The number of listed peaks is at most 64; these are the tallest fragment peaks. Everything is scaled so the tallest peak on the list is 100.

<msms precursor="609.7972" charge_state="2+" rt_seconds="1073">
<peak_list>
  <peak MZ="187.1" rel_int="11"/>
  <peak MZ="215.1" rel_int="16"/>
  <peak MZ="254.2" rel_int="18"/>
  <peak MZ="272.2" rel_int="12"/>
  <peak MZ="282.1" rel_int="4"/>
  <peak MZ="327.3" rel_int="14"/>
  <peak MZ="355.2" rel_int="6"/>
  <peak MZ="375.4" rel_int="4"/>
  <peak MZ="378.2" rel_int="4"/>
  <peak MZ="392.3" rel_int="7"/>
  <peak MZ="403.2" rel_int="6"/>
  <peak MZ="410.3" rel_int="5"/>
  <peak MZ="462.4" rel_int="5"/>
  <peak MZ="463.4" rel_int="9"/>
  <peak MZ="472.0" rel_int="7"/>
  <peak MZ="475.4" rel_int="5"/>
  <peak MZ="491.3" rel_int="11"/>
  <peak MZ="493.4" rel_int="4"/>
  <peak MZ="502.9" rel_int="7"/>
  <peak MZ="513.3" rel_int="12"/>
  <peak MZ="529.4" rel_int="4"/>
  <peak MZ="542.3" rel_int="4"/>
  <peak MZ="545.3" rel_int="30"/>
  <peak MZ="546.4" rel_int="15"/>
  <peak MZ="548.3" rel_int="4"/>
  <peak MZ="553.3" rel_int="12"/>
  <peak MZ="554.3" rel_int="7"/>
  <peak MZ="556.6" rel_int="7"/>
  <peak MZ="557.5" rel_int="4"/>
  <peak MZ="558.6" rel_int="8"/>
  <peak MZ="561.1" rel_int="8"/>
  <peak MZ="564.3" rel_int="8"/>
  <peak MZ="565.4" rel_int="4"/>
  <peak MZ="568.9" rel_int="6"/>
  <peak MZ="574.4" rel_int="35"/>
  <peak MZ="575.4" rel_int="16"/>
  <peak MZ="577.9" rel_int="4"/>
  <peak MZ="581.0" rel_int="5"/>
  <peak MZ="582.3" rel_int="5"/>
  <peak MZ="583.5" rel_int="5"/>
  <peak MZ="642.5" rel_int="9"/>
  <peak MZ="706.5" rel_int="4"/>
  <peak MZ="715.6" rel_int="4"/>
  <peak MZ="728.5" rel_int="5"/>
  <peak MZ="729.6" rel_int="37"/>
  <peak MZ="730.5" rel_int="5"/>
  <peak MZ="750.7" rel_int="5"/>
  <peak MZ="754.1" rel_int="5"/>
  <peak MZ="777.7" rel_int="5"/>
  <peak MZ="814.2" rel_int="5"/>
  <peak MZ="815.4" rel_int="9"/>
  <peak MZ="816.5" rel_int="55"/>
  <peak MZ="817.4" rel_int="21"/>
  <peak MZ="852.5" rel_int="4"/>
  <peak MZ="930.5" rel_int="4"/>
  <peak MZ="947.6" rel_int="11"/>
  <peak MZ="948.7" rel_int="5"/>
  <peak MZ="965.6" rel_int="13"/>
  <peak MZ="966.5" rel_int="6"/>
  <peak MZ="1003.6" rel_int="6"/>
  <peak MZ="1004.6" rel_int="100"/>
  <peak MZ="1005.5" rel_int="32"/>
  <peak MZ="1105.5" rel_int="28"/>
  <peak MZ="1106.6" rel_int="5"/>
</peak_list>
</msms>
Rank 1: ITGMSSEGSDVK(+8), confident, 99%
Modifications: a heavy SILAC label on K12 | Molecular formula: C42[13C]6H83N11[15N]2O21S | Mass error: +9.0 ppm | Share of listed intensity explained: 59% | Bonds covered: 8 of 11 | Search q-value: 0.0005 | Protein's organism: Mus musculus
Peak annotations:
m/z 187.1: a2+
m/z 215.1: b2+
m/z 254.2: y2+ or b3-H2O+
m/z 272.2: b3+
m/z 375.4: a4+
m/z 403.2: b4+
m/z 462.4: a5+
m/z 502.9: y10++
m/z 513.3: y5+
m/z 553.3: y11++
m/z 642.5: y6+
m/z 706.5: b7+
m/z 729.6: y7+
m/z 730.5: y7+ isotope
m/z 816.5: y8+
m/z 817.4: y8+ isotope
m/z 930.5: y9-NH3+
m/z 947.6: y9+
m/z 948.7: y9+ isotope
m/z 965.6: b10+
m/z 966.5: b10+ isotope
m/z 1004.6: y10+
m/z 1005.5: y10+ isotope
m/z 1105.5: y11+
m/z 1106.6: y11+ isotope

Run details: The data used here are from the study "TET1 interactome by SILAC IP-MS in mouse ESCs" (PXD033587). Origin (species): Mus musculus. The peptides result from digestion with trypsin. MS instrument: LTQ Orbitrap Velos | fragmentation: CID. Expect fragment mass errors of up to 0.5 m/z.